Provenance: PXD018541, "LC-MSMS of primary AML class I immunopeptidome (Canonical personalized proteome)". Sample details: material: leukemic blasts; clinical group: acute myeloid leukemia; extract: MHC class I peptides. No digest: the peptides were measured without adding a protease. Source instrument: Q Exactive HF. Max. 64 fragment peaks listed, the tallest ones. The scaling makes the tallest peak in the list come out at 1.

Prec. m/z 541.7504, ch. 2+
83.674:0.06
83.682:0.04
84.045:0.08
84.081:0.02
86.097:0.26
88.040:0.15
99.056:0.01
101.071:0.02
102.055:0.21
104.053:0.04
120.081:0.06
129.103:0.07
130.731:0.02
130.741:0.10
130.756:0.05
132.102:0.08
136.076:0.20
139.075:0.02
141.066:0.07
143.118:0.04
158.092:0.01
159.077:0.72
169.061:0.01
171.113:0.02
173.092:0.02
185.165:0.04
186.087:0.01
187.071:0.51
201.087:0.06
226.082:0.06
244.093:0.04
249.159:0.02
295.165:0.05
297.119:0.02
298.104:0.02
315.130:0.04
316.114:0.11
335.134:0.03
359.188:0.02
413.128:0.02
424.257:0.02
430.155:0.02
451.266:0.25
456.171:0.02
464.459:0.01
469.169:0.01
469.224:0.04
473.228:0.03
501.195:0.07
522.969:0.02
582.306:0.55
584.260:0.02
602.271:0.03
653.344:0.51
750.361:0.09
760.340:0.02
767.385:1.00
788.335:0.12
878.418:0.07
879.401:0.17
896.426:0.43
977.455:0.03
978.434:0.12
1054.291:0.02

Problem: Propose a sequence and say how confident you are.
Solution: DAENAMRYI (confidence 0.99)

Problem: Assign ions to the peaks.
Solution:
- 767.385: y_6
- 159.077: a_2
- 582.306: y_4
- 187.071: b_2
- 653.344: y_5
- 896.426: y_7
- 86.097: immonium L/I
- 451.266: y_3
- 102.055: immonium E
- 136.076: immonium Y
- 879.401: y_7-NH3
- 88.040: a_1
- 788.335: b_7
- 316.114: b_3
- 750.361: y_6-NH3
- 84.045: immonium E-H2O
- 132.102: y_1
- 878.418: y_7-H2O
- 501.195: b_5
- 226.082: int(EN-H2O)
- 201.087: int(AE)
- 295.165: y_2
- 315.130: int(AEN)
- 244.093: int(EN)
- 104.053: immonium M
- 473.228: int(NAMR)
- 298.104: b_3-H2O
- 430.155: b_4
- 173.092: int(AE-CO)
- 297.119: int(AEN-H2O)
- 760.340: a_7
- 413.128: b_4-NH3
- 359.188: int(AMR)
- 158.092: int(NA-CO)
- 169.061: b_2-H2O
- 186.087: int(NA)

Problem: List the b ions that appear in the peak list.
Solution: b2, b3, b4, b5 and b7.

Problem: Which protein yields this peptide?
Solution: Nuclear cap-binding protein subunit 2 (NCBP2, P52298), residues 93 to 101.

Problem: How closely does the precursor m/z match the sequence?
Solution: Theoretical m/z 541.7504; mass error 0.0 ppm.

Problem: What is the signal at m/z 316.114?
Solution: The peak at m/z 316.114 comes from b_3, that is, the first 3 residues (DAE), charge 1+.